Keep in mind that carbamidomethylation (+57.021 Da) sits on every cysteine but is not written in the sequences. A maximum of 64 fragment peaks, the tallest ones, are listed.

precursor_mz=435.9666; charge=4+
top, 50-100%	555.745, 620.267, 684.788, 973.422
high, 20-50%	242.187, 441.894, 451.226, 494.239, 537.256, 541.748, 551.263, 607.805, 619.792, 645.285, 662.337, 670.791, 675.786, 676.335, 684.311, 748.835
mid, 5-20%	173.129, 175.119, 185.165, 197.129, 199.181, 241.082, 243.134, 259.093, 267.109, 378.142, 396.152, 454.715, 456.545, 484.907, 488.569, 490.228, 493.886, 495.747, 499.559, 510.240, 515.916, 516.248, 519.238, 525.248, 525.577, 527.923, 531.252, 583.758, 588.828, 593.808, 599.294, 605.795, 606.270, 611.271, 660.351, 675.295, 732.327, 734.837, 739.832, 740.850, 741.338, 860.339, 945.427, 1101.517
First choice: LKSDEDREQIHEEL
Confidence: 90%
Lower-ranked matches: none
Chemical formula: C72H117N21O29 | Calculated monoisotopic mass: 1739.8326 Da | Share of listed intensity explained: 21% | Bonds covered: 6 of 13 | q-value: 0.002 | From protein: peptidylprolyl isomerase (Fkbp10, G3HLV1) | Position in protein: 568-581
Fragment assignments:
242.187,b2
1101.517,b9
551.263,b9(2+)
607.805,b10(2+)
676.335,b11(2+)
451.226,b11(3+)
740.850,b12(2+)
494.239,b12(3+)
537.256,b13(3+)
243.134,y2-18
599.294,b10-17(2+)
378.142,int HEE-18
396.152,int HEE

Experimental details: This one is from Cricetulus griseus. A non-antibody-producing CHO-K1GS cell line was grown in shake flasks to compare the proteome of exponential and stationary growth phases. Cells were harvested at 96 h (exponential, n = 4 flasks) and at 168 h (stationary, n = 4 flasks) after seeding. The sample: strain: CHO-K1GS (non-antibody producing); material: cell pellet; medium: CD FortiCHO with 4 mM L-glutamine; treatment: cycloheximide before harvest; dose: 100 µg/ml for 5 min; time: 96 h (exponential phase). The peptides result from digestion with trypsin. Peptides were fragmented with HCD and the spectra were recorded on Orbitrap Eclipse.